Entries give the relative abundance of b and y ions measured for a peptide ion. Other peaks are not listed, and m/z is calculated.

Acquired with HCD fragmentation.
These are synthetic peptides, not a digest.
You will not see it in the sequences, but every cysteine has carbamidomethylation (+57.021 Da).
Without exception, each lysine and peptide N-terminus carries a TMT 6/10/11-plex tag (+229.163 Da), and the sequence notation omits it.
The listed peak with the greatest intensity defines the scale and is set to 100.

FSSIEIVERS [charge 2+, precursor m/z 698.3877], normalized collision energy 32
262.151 30 y2
377.239 20 b1
464.271 11 b2
490.262 6 y4
551.303 12 b3
603.346 33 y5
645.866 52 b9^2
664.387 23 b4
732.389 9 y6
793.429 100 b5
845.473 9 y7
906.513 68 b6
932.505 17 y8
1005.582 27 b7
1019.537 41 y9
1134.624 25 b8

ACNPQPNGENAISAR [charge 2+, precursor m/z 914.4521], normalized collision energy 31
175.119 22 y1
301.207 26 b1
333.188 9 y3
461.238 26 b2
575.281 100 b3
631.352 22 y6
800.392 83 b5
1011.488 9 b7
1028.512 87 y10
1156.571 4 y11
1197.552 9 b9
1253.623 87 y12
1367.666 26 y13
1382.632 9 b11
1495.716 17 b12
1527.697 35 y14
1653.785 9 b14

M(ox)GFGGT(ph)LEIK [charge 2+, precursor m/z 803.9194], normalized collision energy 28
376.276 82 y1
377.206 24 b1
434.227 12 b2
489.360 60 y2
581.295 21 b3
618.402 22 y3
638.317 7 b4
731.486 100 y4
876.352 6 b6
1026.543 8 y7
1118.479 12 b8
1173.612 5 y8
1230.633 8 y9

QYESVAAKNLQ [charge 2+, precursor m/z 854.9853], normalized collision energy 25
147.076 3 y1
358.229 31 b1
521.292 13 b2
650.335 21 b3
668.387 29 b8^2
725.409 39 b9^2
731.461 10 y4
737.367 7 b4
781.951 100 b10^2
802.498 14 y5
836.435 18 b5
873.536 20 y6
907.472 14 b6
972.604 7 y7
978.509 8 b7
1059.636 16 y8
1188.679 11 y9
1351.742 19 y10

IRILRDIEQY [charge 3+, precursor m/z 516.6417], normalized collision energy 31
182.081 42 y1
250.181 18 b2^2
310.140 16 y2
441.316 7 b5^2
498.829 100 b6^2
552.266 7 y4
555.371 4 b7^2
619.893 67 b8^2
683.922 49 b9^2
936.479 4 y7
1049.563 7 y8

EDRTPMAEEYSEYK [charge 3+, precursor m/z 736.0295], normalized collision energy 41
315.674 23 b3^2
359.213 17 b1
366.198 5 b4^2
376.276 100 y1
474.240 46 b2
480.245 16 b6^2
515.763 14 b7^2
539.339 86 y2
580.284 42 b8^2
630.341 16 b3
644.806 50 b9^2
668.382 29 y3
726.337 16 b10^2
731.389 5 b4
755.414 62 y4
769.853 14 b11^2
834.375 8 b12^2
866.924 7 y12^2
915.906 2 b13^2
918.477 27 y5
924.438 7 y13^2
959.482 6 b6
1030.519 7 b7
1047.520 10 y6
1159.562 14 b8
1176.562 7 y7
1247.599 8 y8
1288.604 11 b9
1475.693 4 y10

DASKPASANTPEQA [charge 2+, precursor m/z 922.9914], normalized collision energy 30
218.114 18 y2
345.197 16 b1
347.156 3 y3
416.234 5 b2
444.209 65 y4
503.266 4 b3
545.257 11 y5
558.327 8 b7^2
593.845 10 b8^2
650.867 36 b9^2
659.299 2 y6
701.391 100 b10^2
730.337 2 y7
749.917 3 b11^2
814.438 56 b12^2
817.369 2 y8
860.524 27 b4
878.468 61 b13^2
985.458 10 y10
1028.614 5 b6
1115.646 4 b7
1186.683 4 b8
1300.726 9 b9
1342.716 1 y11
1401.774 19 b10
1429.748 1 y12
1500.786 3 y13
1627.869 1 b12

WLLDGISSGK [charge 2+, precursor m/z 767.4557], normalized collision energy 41
376.276 19 y1
416.250 100 b1
433.297 24 y2
520.329 24 y3
529.334 55 b2
607.361 40 y4
642.418 16 b3
720.445 6 y5
757.445 41 b4
777.467 43 y6
814.466 21 b5
892.494 16 y7
927.550 7 b6
1005.578 12 y8
1014.582 3 b7
1101.614 1 b8
1118.662 9 y9
1158.636 1 b9

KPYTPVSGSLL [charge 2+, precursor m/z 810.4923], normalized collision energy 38
132.102 4 y1
245.186 25 y2
332.218 1 y3
476.271 3 y5
523.326 8 b5^2
572.860 77 b6^2
587.428 100 b1
616.376 43 b7^2
644.887 56 b8^2
672.393 8 y7
684.481 3 b2
688.403 59 b9^2
744.945 5 b10^2
773.440 3 y8
847.544 10 b3
948.592 23 b4
1033.556 3 y10
1144.713 5 b6
1231.745 3 b7
1288.767 1 b8
1375.799 3 b9

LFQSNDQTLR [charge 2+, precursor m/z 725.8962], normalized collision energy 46
175.119 100 y1
288.203 16 y2
343.254 97 b1
389.251 7 y3
490.323 61 b2
517.309 37 y4
618.381 31 b3
632.336 3 y5
705.413 10 b4
746.379 2 y6
819.456 5 b5
833.411 3 y7
934.483 13 b6
961.470 2 y8
1062.542 1 b7
1108.538 2 y9

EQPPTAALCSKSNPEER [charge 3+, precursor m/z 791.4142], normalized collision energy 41
175.119 45 y1
304.162 42 y2
359.213 92 b1
433.204 1 y3
487.271 100 b2
530.257 24 y4
544.799 2 y7^2
584.324 10 b3
588.315 4 y8^2
644.300 7 y5
668.330 4 y9^2
724.872 3 y10^2
731.332 12 y6
760.390 4 y11^2
782.425 9 b5
795.909 4 y12^2
821.455 2 b11^2
846.433 4 y13^2
853.462 11 b6
894.959 16 y14^2
921.993 4 b13^2
924.499 12 b7
943.486 19 y15^2
1037.583 3 b8
1088.590 2 y7
1099.562 2 b16^2
1175.622 5 y8
1197.614 1 b9
1335.652 8 y9
1448.736 5 y10
1519.774 4 y11
1590.811 2 y12
1691.858 2 y13
1788.911 3 y14
1885.964 1 y15

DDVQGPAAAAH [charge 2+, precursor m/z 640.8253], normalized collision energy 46
156.077 100 y1
227.114 17 y2
298.151 4 y3
345.197 30 b1
369.188 2 y4
460.224 26 b2
559.292 12 b3
687.351 17 b4
744.373 38 b5
841.425 2 b6
912.462 9 b7
983.500 6 b8
1054.537 2 b9

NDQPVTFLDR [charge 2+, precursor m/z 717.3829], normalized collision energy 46
175.119 100 y1
290.146 7 y2
344.213 23 b1
403.230 4 y3
459.240 85 b2
550.298 5 y4
587.299 68 b3
651.346 5 y5
684.351 10 b4
750.414 2 y6
783.420 7 b5
847.467 6 y7
884.468 3 b6
975.526 6 y8

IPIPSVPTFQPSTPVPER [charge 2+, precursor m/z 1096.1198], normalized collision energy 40
175.119 13 y1
343.254 100 b1
401.214 13 y3
440.307 25 b2
500.283 1 y4
553.391 22 b3
597.336 16 y5
698.383 5 y6
737.476 8 b5
785.415 2 y7
836.544 6 b6
882.468 29 y8
1010.527 6 y9
1157.595 7 y10
1258.643 4 y11
1309.772 1 b10
1355.695 48 y12
1454.764 5 y13
1541.796 5 y14
1638.849 44 y15
1751.933 3 y16
1848.985 51 y17